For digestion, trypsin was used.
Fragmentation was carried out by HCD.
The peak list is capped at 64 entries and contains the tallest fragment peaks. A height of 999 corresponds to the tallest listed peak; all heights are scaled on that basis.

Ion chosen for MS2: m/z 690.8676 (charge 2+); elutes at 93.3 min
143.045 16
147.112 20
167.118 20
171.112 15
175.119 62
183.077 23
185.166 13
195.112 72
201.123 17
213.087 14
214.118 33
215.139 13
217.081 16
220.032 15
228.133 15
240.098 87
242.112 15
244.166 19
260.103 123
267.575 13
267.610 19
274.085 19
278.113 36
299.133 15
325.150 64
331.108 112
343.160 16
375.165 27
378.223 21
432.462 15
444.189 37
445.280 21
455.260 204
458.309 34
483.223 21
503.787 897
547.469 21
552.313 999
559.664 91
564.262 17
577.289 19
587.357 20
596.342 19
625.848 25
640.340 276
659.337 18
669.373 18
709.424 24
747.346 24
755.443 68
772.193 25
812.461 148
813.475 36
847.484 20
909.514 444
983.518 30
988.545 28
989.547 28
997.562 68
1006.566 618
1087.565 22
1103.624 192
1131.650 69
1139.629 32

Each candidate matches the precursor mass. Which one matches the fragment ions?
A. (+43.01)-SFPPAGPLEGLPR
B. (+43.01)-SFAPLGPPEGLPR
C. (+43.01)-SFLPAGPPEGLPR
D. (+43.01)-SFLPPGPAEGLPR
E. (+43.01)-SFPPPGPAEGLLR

(E)
Series b and y, matched ions: 10 for A, 5 for B, 5 for C, 5 for D and 14 for E.

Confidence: almost certain
Peak annotations: 167.118: internal PP-CO, 171.112: internal GL, 175.119: y1, 195.112: internal PP, 260.103: b2-H2O, 278.113: b2, 375.165: b3, 378.223: y7++, 455.260: y9++, 458.309: y4, 503.787: y10++, 552.313: y11++, 625.848: y12++, 755.443: y7, 812.461: y8, 909.514: y9, 989.547: y10-NH3, 1006.566: y10, 1103.624: y11